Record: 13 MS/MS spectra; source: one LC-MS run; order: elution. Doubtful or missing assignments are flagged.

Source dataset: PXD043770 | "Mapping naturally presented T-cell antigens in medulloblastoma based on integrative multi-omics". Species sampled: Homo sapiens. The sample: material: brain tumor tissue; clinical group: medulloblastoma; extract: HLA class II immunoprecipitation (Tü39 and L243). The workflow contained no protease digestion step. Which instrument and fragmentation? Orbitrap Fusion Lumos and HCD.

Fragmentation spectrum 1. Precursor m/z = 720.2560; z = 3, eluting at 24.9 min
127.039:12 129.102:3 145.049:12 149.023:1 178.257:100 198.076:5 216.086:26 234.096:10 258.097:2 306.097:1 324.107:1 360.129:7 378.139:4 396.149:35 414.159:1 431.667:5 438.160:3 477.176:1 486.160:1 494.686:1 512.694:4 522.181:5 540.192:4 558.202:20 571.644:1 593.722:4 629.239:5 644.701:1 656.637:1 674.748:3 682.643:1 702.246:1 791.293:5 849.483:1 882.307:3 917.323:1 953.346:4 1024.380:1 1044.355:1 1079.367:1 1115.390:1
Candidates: {"NSSDESNGNDDANSESDNNSS": "60%", "none of these": "40%"}
Peak assignments:
953.346,y9+
1024.380,y10+
791.293,b8+

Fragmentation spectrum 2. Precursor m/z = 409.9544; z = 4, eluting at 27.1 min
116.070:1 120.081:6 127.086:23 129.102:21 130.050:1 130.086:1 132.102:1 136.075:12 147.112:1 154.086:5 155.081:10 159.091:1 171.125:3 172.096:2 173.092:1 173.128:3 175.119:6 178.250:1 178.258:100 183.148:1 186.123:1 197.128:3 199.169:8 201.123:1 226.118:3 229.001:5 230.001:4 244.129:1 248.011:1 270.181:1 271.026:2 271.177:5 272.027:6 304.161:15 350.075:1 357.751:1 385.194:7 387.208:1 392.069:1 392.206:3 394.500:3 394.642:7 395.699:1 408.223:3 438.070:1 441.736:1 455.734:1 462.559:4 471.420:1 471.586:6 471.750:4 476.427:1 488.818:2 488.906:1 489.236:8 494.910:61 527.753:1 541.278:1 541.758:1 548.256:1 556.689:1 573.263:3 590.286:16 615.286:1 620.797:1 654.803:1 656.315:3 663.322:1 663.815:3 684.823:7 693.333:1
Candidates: {"GPPGAWEGRRPGDER": "85%", "none of these": "15%"}
Modifications: none | Molecular formula: C69H105N25O22
Peak assignments:
175.119,y1+
304.161,y2+
573.263,y5+
471.750,y8++
693.333,y12++
462.559,y12+++
494.910,y13+++
395.699,y14++++
155.081,b2+
527.753,y9-NH3++
620.797,y10-NH3++
656.315,y11-NH3++
684.823,y12-NH3++
548.256,b6-H2O+
127.086,a2+
226.118,internal PGA
159.091,W immonium

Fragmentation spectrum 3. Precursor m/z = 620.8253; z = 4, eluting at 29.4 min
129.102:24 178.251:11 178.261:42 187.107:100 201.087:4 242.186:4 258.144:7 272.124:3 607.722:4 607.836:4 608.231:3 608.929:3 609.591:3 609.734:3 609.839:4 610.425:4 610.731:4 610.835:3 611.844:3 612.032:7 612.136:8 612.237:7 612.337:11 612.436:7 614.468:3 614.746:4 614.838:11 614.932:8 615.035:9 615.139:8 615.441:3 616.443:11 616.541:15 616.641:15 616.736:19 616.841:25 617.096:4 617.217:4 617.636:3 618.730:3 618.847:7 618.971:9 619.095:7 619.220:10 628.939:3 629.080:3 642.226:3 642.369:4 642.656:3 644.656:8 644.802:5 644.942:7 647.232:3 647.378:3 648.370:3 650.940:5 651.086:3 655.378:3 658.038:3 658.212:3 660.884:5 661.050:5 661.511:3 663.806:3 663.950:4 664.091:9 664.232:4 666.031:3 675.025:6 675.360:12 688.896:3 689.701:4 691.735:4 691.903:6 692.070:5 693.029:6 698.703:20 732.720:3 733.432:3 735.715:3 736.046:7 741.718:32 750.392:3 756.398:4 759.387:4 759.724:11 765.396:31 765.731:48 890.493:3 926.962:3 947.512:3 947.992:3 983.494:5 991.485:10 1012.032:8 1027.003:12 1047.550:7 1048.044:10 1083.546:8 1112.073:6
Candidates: {"KLSGFSFKKNKKEAGEGGEAEAPA": "90%"}
Modifications: none | Molecular formula: C109H174N30O36
Peak assignments:
187.107,y2+
258.144,y3+
242.186,b2+
890.493,b16++
947.512,b18++
1012.032,b19++
675.025,b19+++
1047.550,b20++
698.703,b20+++
1112.073,b21++
741.718,b21+++
765.396,b22+++
663.806,y14-NH3++
272.124,internal AEA
675.360,b19+++ isotope
765.731,b22+++ isotope
1048.044,b20++ isotope

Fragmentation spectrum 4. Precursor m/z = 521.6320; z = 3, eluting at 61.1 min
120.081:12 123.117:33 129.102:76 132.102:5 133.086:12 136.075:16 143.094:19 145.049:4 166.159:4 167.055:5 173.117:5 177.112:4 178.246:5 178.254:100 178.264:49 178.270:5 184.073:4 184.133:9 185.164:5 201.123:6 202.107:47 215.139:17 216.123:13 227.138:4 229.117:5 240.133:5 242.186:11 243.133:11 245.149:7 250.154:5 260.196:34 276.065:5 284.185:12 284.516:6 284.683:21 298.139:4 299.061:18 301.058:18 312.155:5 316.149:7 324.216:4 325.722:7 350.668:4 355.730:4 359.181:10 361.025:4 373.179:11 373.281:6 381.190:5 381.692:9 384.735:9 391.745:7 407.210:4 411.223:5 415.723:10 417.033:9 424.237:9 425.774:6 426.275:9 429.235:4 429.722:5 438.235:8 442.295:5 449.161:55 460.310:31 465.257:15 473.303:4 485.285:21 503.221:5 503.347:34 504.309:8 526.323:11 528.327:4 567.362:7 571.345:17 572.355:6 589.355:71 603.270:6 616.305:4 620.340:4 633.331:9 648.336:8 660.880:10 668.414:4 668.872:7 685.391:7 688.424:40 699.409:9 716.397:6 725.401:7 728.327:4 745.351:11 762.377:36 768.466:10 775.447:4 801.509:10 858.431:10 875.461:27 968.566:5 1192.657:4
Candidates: {"LEKNYNLVESLKL": "99%"}
Modifications: none | Molecular formula: C71H119N17O22
Peak assignments:
132.102,y1+
260.196,y2+
373.281,y3+
460.310,y4+
589.355,y5+
688.424,y6+
801.509,y7+
1192.657,y10+
660.880,y11++
725.401,y12++
243.133,b2+
648.336,b5+
762.377,b6+
381.692,b6++
875.461,b7+
438.235,b7++
716.397,b12++
242.186,y2-H2O+
571.345,y5-H2O+
177.112,b3-H2O++
745.351,b6-NH3+
373.179,b6-NH3++
858.431,b7-NH3+
429.722,b7-NH3++
215.139,a2+
620.340,a5+
298.139,internal VES-H2O
316.149,internal VES
429.235,internal LVES
136.075,Y immonium

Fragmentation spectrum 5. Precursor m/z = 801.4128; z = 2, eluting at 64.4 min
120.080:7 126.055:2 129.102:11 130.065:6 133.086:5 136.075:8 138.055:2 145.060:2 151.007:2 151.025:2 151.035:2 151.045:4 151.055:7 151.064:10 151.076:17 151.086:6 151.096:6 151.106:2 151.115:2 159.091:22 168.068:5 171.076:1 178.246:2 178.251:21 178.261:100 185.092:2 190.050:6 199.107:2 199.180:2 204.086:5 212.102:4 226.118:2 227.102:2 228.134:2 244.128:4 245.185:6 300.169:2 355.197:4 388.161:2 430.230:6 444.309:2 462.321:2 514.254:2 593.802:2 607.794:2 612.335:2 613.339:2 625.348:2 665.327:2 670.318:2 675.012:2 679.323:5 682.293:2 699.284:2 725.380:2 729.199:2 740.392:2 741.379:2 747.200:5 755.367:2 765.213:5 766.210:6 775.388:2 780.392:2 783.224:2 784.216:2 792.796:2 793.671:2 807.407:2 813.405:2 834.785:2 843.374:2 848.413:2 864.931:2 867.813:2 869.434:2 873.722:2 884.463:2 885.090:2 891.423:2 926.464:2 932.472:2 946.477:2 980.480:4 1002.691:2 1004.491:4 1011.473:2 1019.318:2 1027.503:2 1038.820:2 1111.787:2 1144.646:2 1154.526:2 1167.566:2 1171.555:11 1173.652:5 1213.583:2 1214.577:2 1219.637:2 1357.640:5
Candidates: {"GSPEKLQETSNWLL": "80%", "none of these": "20%"}
Peak assignments:
245.185,y2+
145.060,b2+
612.335,b6+
740.392,b7+
869.434,b8+
1171.555,b11+
1357.640,b12+
679.323,b12++
1154.526,b11-NH3+
670.318,b12-H2O++
159.091,W immonium

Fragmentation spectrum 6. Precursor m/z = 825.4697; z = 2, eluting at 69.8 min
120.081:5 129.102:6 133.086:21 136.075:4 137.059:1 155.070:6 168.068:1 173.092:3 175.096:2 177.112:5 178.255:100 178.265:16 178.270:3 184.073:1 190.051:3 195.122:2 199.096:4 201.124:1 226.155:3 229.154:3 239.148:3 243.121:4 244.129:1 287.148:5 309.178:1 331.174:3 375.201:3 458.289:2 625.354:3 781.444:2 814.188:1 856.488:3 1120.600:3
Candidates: unidentified

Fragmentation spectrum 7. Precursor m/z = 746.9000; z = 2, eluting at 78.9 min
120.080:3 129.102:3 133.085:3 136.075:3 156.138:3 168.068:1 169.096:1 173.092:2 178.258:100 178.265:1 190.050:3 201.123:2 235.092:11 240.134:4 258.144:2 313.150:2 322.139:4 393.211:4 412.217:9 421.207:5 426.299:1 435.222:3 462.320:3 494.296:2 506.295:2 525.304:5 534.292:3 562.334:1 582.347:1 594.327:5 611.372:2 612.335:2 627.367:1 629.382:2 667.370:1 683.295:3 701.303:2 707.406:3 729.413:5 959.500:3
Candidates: {"VSAYIPTNVISITD": "80%", "none of these": "20%"}
Peak assignments:
235.092,y2+
959.500,y9+
258.144,b3+
421.207,b4+
534.292,b5+
169.096,b2-H2O+
240.134,b3-H2O+
393.211,a4+
506.295,a5+
136.075,Y immonium

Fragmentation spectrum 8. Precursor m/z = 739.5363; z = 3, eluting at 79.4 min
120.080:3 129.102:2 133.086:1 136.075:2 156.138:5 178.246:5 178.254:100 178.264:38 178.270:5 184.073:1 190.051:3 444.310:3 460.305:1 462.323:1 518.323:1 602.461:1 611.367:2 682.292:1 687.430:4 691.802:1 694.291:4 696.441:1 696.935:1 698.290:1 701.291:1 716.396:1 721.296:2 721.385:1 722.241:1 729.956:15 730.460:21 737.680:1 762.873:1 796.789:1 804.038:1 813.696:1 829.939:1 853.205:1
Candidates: no peptide assigned

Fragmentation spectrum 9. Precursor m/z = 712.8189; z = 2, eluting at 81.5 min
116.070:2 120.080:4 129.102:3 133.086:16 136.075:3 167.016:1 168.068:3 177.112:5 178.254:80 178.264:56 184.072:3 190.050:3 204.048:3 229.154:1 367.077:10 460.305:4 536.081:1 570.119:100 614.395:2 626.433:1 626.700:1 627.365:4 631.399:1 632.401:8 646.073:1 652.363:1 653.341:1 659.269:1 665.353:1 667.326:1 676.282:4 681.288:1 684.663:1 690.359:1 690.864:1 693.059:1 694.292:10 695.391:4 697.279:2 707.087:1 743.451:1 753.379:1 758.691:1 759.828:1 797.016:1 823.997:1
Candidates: unidentified

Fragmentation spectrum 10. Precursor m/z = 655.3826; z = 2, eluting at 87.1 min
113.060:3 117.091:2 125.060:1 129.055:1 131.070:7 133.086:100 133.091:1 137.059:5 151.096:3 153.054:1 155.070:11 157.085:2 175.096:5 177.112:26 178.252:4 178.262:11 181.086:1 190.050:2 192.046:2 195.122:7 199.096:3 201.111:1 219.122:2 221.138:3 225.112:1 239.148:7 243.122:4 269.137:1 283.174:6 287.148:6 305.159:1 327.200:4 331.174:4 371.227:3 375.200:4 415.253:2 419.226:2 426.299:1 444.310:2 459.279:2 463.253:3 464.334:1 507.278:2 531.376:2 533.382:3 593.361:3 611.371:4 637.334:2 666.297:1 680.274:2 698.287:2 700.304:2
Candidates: unassigned

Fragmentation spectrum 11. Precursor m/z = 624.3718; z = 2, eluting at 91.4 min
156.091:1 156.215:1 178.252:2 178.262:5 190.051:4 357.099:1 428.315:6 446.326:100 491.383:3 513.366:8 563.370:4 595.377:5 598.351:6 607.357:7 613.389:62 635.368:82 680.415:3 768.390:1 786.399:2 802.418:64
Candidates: not identified

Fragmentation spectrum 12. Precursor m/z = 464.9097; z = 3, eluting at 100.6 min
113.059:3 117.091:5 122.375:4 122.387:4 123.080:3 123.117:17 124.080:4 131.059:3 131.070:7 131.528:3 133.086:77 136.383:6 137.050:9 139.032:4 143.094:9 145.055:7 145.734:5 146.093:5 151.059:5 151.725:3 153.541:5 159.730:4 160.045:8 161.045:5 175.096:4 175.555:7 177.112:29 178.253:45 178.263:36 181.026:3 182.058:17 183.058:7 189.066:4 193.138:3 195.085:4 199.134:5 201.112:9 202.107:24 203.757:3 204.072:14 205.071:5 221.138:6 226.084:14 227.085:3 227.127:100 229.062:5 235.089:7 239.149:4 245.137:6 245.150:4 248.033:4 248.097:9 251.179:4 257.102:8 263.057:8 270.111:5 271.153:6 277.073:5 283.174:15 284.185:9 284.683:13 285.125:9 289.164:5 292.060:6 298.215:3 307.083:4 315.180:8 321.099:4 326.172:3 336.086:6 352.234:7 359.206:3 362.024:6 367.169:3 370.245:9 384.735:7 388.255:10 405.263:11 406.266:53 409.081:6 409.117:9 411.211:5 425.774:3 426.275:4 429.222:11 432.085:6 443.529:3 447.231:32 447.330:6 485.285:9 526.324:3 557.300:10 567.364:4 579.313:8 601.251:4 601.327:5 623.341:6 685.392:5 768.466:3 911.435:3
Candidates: unidentified

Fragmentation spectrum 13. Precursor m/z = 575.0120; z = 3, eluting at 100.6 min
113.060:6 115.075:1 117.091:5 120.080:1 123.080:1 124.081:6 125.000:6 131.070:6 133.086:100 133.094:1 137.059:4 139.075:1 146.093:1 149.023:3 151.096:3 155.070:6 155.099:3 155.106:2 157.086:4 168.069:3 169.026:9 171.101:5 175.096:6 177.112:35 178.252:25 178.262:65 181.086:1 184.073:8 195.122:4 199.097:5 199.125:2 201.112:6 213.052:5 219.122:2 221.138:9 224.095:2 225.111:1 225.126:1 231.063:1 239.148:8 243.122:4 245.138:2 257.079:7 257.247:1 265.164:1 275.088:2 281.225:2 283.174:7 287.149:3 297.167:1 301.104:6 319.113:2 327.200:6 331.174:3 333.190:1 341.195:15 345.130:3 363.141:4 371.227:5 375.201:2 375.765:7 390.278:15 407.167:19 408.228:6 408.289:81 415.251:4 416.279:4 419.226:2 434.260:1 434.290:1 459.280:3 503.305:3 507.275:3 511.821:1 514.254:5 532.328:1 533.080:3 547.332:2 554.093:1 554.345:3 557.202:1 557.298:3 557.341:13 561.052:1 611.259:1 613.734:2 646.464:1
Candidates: no peptide assigned